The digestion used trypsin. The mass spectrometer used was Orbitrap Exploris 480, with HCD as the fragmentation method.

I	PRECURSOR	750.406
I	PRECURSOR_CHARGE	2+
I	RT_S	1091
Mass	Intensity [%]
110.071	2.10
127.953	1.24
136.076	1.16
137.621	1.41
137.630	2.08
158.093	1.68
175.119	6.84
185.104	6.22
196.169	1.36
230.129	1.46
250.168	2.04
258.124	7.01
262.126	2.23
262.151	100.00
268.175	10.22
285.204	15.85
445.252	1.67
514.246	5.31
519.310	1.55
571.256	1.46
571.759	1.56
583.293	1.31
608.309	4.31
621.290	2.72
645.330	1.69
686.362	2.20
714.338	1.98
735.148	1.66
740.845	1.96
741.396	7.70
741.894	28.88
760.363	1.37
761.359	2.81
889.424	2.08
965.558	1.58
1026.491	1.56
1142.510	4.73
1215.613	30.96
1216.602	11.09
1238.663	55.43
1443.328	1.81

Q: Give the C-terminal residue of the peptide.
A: Arginine, written R.

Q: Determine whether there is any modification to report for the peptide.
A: No, none.

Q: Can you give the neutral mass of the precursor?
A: Result 1498.797 Da; calc: (m/z − 1.00728) × 2.

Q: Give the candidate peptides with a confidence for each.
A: KRPHYAIVASDSR, high, 99%

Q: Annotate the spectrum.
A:
| m/z | ion |
|---|---|
| 175.12 | y1 |
| 262.15 | y2 |
| 1215.61 | y11 |
| 608.31 | y11^2+ |
| 686.36 | y12^2+ |
| 285.20 | b2 |
| 519.31 | b4 |
| 965.56 | b8 |
| 1238.66 | b11 |
| 158.09 | y1-NH3 |
| 268.18 | b2-NH3 |
| 741.40 | precursor-H2O^2+ |
| 741.89 | precursor-NH3^2+ |
| 110.07 | immonium H |
| 136.08 | immonium Y |

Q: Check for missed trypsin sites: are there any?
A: Missed cleavage count: 1; located after K1.

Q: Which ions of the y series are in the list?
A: y1, y2, y11 and y12.